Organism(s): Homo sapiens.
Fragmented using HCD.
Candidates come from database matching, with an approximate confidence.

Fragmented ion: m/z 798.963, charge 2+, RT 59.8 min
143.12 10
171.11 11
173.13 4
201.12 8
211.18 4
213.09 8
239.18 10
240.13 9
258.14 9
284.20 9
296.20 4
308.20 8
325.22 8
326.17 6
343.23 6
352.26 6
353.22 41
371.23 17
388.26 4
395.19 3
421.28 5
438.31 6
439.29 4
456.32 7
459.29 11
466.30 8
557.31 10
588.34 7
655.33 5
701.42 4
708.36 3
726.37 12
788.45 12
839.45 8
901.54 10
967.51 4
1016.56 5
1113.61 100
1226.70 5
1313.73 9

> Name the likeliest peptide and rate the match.
GLLSLPDISLEALQK
Probability: 99%

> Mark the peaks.
y10	1113.61
b4-H2O	353.22
b4	371.23
y7	788.45
b2	171.11
y4	459.29
a2	143.12
y10++	557.31
y8	901.54
y2-NH3	258.14
b3	284.20
y12	1313.73
b5-H2O	466.30
internal LS	201.12
internal PD	213.09
y5	588.34
internal LPD	326.17
a4	343.23
y9	1016.56
internal PDISLE	655.33
y11	1226.70
y6	701.42
internal LS-CO	173.13
y3	388.26